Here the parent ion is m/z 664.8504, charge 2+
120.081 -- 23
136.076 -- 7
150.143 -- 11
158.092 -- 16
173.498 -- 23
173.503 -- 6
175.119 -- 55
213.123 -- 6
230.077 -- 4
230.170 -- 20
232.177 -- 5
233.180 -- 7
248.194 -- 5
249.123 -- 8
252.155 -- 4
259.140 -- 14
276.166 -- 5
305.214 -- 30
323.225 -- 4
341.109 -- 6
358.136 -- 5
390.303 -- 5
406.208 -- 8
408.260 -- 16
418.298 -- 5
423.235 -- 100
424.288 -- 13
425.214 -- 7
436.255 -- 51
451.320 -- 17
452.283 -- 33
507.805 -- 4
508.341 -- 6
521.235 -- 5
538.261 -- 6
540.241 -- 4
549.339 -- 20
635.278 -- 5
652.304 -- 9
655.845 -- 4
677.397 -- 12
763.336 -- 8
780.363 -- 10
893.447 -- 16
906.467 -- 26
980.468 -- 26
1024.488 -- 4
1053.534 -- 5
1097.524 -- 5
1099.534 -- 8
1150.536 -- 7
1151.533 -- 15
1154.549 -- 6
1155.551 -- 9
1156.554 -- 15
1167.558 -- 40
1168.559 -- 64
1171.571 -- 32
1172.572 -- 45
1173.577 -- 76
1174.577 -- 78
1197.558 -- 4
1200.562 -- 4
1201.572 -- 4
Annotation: 120.081 imm(F), 158.092 y1-NH3, 175.119 y1, 230.077 internal GGD, 259.140 y2-NH3, 276.166 y2, 305.214 intact tag, 358.136 internal QGGD, 406.208 y3-NH3, 408.260 a1, 423.235 y3, 436.255 b1, 521.235 y4-NH3, 538.261 y4, 549.339 b2, 635.278 y6-NH3, 652.304 y6, 655.845 p-H2O++, 677.397 b3, 763.336 y7-NH3, 780.363 y7, 893.447 y8, 906.467 b6, 1053.534 b7
Proposed peptide: [+304.2071]-MIQGGDFTR
Estimated probability: 0.99
Modifications: a TMTpro tag on the N-terminus
Calculated monoisotopic mass: 1327.6879 Da
Matched intensity: 41%
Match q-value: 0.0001
Protein match: Peptidyl-prolyl cis-trans isomerase B (Ppib, P24368)
Organism: Rattus norvegicus

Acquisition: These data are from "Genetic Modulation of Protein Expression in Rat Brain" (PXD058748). The biological source of the sample is Rattus norvegicus. Sample conditions: material: whole brain. For digestion, trypsin was used. The mass spectrometer used was Orbitrap Fusion, with HCD as the fragmentation method.